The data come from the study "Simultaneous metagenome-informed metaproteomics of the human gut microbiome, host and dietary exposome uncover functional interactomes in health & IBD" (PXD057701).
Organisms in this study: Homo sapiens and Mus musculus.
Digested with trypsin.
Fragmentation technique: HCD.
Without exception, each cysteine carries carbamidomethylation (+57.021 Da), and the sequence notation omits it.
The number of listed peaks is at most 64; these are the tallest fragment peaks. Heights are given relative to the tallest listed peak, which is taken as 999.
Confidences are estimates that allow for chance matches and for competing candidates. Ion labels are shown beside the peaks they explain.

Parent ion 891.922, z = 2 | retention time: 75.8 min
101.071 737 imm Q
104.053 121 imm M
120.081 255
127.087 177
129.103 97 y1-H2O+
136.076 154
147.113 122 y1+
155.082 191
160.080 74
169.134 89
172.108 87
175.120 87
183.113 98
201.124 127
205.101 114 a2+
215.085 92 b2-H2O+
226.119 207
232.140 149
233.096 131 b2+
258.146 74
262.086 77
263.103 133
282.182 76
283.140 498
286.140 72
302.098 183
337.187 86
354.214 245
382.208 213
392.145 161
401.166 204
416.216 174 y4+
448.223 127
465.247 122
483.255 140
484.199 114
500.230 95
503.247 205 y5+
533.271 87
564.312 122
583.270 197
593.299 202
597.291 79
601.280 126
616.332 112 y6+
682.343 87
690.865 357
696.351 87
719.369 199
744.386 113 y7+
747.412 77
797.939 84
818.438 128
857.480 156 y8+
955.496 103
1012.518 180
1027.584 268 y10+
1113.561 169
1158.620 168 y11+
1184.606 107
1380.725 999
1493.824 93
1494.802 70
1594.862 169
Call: MTMNM(+15.99)MGLLQLSGPDK (fairly confident); MTM(+15.99)NMMGLLQLSGPDK (doubtful)
Localization is not certain.
PTMs: oxidation on M5; Matched intensity: 25%; Source protein: Inter alpha-trypsin inhibitor, heavy chain 4 (Itih4, A6X935); Protein positions: 839-854; Precursor neutral mass: 1781.829 Da
Probable co-eluting peptide: GPQVTVDGEVVTLPVATGHVSVTAEGR (3+, m/z 892.47): b2+ 155.082, y1+ 175.120, y2+ 232.140, b3+ 283.140, b4+ 382.208, b5+ 483.255, y5+ 533.271, y7+ 719.369, y8+ 818.438, y9+ 955.496, y10+ 1012.518, y11+ 1113.561, y12+ 1184.606, y14+ 1380.725, y16+ 1594.862